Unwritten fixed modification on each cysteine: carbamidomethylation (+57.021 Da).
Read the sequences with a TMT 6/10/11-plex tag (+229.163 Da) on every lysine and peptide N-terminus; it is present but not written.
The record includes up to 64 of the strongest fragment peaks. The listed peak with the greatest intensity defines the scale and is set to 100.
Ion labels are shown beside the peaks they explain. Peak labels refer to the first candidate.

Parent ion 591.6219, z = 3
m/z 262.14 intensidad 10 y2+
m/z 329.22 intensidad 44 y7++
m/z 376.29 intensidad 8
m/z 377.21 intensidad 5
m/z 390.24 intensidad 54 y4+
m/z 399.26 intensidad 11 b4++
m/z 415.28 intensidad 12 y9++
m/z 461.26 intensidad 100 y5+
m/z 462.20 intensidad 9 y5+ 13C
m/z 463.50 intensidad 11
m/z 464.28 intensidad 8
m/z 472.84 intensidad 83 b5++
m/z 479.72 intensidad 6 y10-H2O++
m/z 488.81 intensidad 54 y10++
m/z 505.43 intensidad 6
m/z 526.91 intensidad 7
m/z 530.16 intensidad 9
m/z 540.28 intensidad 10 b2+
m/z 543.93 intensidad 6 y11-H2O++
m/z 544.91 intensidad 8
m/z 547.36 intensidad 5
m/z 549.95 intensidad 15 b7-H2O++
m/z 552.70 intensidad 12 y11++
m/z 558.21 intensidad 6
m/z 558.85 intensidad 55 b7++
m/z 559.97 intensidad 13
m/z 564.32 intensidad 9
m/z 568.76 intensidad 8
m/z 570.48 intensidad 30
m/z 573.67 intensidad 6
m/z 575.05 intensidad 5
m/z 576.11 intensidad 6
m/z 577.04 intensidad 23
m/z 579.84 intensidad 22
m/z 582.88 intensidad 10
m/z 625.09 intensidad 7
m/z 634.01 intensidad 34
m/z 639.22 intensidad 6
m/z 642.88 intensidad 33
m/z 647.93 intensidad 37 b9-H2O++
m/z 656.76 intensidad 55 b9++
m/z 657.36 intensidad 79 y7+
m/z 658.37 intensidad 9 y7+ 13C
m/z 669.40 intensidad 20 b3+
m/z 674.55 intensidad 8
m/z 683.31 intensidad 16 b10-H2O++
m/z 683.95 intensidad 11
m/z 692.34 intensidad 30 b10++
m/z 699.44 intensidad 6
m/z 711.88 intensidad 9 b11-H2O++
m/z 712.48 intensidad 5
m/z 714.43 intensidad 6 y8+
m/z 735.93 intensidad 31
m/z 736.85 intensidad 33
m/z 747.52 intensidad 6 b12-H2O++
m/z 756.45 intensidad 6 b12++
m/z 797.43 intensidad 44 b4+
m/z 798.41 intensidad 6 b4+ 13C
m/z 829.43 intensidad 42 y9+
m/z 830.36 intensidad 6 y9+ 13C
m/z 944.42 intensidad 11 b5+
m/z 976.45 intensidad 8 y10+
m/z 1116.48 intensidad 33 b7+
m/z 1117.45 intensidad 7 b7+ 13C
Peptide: FYEQM[Oxidation]N[Deamidated]GPVAGASR 0.99
Formula: C74[13C]4H118N19[15N]O25S | Theoretical neutral mass: 1771.8402 Da | Precursor error: +2.1 ppm | Backbone bonds with an ion: 9 of 13 | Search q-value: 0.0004 | Protein's organism: Homo sapiens | Neutral mass: 1771.844 Da

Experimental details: Sample origin: Homo sapiens. The sample: run type: fraction series; strain: Jurkat; material: cells; health: T-cell acute lymphoblastic leukemia cell line; time: 4 hours; tmt channels: vehicle (DMSO) x3, ALV1 1 µM, ALV2 1 µM; fraction: 3. Enzymatic digestion was performed using trypsin. MS2 spectra: CID, acquired on Orbitrap Fusion Lumos. The fragment scans are low resolution (about ±0.5 m/z).